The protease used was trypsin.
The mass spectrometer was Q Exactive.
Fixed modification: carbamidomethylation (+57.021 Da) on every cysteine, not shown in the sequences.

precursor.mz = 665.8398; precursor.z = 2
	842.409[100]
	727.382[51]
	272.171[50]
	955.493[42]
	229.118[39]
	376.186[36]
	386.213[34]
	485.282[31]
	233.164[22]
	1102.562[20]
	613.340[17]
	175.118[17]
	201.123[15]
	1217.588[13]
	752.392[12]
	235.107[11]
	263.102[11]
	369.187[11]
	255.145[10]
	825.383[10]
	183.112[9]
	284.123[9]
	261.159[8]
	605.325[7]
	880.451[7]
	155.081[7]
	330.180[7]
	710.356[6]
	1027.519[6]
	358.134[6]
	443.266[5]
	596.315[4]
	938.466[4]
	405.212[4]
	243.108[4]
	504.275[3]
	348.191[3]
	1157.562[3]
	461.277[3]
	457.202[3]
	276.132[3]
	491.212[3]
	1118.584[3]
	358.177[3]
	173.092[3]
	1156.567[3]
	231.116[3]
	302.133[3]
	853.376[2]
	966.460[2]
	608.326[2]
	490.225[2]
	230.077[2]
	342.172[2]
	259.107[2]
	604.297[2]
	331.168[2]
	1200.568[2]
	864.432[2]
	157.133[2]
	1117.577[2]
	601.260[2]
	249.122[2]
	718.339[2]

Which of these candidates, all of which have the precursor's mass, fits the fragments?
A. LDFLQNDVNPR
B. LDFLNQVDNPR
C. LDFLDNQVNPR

LDFLDNQVNPR, option C. Matching the b and y ions to the spectrum gives 11 for A, 10 for B and 15 for C.

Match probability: 99%
Annotation:
m/z 175.118: y(1) +R
m/z 272.171: y(2) +P
m/z 386.213: y(3) +N
m/z 485.282: y(4) +V
m/z 613.340: y(5) +Q
m/z 727.382: y(6) +N
m/z 842.409: y(7) +D
m/z 955.493: y(8) +L
m/z 1102.562: y(9) +F
m/z 1217.588: y(10) +D
m/z 229.118: b(2) +LD
m/z 376.186: b(3) +F
m/z 604.297: b(5) +LD
m/z 718.339: b(6) +N
m/z 1156.567: b(10)
m/z 255.145: y(2)-17
m/z 369.187: y(3)-17
m/z 596.315: y(5)-17
m/z 710.356: y(6)-17
m/z 825.383: y(7)-17
m/z 938.466: y(8)-17
m/z 1200.568: y(10)-17
m/z 358.177: b(3)-18
m/z 201.123: a(2)
m/z 348.191: a(3)
m/z 230.077: int(DN)
m/z 233.164: int(FL-28)
m/z 235.107: int(DF-28)
m/z 243.108: int(NQ)
m/z 261.159: int(FL)
m/z 263.102: int(DF)
m/z 358.134: int(DNQ)
m/z 457.202: int(DNQV)
m/z 490.225: int(FLDN)
m/z 491.212: int(DFLD)
m/z 1157.562: b(10) isotope